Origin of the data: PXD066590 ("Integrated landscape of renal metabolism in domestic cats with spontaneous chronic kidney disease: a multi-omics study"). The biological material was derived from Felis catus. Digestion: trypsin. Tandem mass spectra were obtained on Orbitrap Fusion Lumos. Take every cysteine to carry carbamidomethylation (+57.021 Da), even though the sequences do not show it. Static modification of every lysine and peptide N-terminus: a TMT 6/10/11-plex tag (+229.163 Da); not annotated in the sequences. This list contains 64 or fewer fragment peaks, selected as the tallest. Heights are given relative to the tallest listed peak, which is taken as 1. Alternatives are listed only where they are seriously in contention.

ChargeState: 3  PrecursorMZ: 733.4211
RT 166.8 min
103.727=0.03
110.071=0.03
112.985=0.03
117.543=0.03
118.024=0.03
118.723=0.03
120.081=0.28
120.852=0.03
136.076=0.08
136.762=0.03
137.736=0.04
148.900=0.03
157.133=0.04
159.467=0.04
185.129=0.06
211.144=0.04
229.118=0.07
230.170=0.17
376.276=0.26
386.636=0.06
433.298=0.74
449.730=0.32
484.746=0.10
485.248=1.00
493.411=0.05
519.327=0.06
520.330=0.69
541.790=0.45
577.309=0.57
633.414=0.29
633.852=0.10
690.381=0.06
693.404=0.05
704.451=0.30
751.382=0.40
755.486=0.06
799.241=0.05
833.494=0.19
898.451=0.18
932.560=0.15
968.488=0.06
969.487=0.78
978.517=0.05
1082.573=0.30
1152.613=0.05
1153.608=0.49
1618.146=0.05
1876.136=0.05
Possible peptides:
* GTSFEFALAIVEALSGK | near certain
Modifications: only the fixed ones
Intensity explained: 59%
Bonds covered: 12 of 16
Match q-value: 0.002
Protein match: DJ-1/PfpI domain-containing protein (PARK7, A0ABI7ZWL6)
Taxon: Felis catus
Neutral mass: 2197.241 Da
Interpreted peaks: 120.08 Imm-F; 157.13 internal AL-CO; 185.13 internal AL; 229.12 internal VE; 230.17 whole tag; 376.28 y1; 433.30 y2; 520.33 y3; 633.41 y4; 704.45 y5; 751.38 b5; 833.49 y6; 898.45 b6; 932.56 y7; 969.49 b7; 1082.57 b8; 1153.61 b9